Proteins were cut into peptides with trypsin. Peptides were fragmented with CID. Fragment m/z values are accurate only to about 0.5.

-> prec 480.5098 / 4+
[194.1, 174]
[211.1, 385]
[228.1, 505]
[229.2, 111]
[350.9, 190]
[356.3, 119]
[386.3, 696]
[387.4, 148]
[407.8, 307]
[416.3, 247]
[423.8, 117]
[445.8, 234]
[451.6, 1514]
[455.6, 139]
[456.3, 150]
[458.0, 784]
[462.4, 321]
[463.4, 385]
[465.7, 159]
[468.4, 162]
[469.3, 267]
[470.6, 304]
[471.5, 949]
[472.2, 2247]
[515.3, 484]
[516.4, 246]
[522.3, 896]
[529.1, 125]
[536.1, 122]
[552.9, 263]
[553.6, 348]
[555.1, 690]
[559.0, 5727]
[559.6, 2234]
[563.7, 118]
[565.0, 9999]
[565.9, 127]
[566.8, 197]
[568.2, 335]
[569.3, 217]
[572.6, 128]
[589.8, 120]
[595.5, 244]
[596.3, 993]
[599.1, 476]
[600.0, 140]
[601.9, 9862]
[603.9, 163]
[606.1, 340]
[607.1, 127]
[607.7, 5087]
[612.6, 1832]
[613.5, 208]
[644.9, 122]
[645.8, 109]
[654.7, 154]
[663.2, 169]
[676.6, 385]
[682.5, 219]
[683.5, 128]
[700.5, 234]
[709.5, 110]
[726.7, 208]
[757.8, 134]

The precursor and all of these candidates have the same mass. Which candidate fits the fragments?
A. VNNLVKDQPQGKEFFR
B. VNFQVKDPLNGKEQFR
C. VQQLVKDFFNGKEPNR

Final answer: C, VQQLVKDFFNGKEPNR.

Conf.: almost certain, 99%
Interpreted peaks: 386.3: y3, 515.3: y4, 700.5: y6, 612.6: y10 2+, 676.6: y11 2+, 451.6: y11 3+, 522.3: y13 3+, 565.0: y14 3+, 607.7: y15 3+, 228.1: b2, 469.3: b4, 568.2: b5, 472.2: y8-H2O 2+, 211.1: b2-NH3, 387.4: y3 13C